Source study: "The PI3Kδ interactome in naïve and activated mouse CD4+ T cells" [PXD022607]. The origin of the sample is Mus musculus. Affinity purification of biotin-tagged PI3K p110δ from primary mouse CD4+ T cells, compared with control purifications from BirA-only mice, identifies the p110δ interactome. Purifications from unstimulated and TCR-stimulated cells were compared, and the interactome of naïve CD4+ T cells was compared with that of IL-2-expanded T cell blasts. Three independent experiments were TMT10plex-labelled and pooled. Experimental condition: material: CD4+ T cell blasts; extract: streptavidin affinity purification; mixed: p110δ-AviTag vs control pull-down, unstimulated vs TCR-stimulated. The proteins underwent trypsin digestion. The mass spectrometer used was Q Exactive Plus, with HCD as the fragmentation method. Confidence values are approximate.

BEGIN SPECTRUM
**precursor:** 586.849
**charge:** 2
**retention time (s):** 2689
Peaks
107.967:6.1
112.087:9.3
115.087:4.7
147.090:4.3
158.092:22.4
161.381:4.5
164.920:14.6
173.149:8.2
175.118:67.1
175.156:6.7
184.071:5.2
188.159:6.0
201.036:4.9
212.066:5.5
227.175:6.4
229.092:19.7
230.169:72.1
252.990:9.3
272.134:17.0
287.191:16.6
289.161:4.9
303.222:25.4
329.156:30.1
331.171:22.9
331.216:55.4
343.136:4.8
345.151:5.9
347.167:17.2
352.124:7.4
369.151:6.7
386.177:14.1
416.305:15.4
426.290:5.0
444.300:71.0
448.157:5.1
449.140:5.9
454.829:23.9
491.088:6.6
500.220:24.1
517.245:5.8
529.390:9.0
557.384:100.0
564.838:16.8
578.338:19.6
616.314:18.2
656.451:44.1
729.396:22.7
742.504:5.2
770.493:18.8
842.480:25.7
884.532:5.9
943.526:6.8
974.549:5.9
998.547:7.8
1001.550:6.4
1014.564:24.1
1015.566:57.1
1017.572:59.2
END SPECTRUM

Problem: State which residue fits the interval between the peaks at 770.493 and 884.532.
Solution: The gap equals 114.039 and corresponds to asparagine (N), which has a residue mass of 114.043.

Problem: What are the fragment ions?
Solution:
175.118 → y1
289.161 → y2
517.245 → y4
616.314 → y5
729.396 → y6
842.480 → y7
331.216 → b1
444.300 → b2
557.384 → b3
656.451 → b4
770.493 → b5
884.532 → b6
158.092 → y1-NH3
272.134 → y2-NH3
386.177 → y3-NH3
500.220 → y4-NH3
426.290 → b2-H2O
303.222 → a1
416.305 → a2
529.390 → a3
742.504 → a5
578.338 → precursor-NH3^2
227.175 → internal-LL
229.092 → internal-NN
343.136 → internal-NNN
112.087 → imm R-NH3
230.169 → cleaved tag

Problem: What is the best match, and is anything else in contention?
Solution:
1. (+229.16)-TLLVNNNR - 0.99

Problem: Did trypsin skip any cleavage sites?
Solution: Missed cleavages: none.

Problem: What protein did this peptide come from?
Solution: U2 small nuclear ribonucleoprotein A' (Snrpa1, P57784), residues 68 to 75 (shared; other genes: 2).

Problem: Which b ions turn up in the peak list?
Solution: b1, b2, b3, b4, b5 and b6.